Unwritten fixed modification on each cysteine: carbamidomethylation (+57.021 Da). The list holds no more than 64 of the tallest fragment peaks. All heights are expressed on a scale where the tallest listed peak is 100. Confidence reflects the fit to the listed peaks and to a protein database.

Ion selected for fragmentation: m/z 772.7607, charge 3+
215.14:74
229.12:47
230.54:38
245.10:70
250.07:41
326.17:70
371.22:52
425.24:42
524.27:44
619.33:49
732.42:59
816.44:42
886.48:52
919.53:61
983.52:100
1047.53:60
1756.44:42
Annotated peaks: 326.17 -> internal-PVE | 425.24 -> internal-PVEV | 524.27 -> y9++ | 619.33 -> y5+ | 732.42 -> b7+ | 886.48 -> y8-CH4SO+ | 1047.53 -> y9+
Best candidate: LGSTFLLPVEVIPM(+15.99)AITPVM(+15.99)R (confidence 0.60) / other (confidence 0.40)

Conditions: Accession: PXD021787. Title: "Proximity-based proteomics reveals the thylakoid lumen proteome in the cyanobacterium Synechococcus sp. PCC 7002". Species in the dataset: Synechococcus sp. and Picosynechococcus sp. PCC 7002. Experimental condition: strain: PCC 7002; material: cells; medium: A+ medium, 37 °C, continuous light; treatment: biotin-phenol 2.5 mM 30 min then H2O2 10 mM 1 min (APEX2 labelling); extract: streptavidin enrichment of biotinylated proteins, on-bead trypsin digest. Protease for the digest: trypsin. Note that the instrument was Q Exactive HF-X. The peak lists were processed by MaxQuant, which moves fragments of known charge to their 1+ m/z.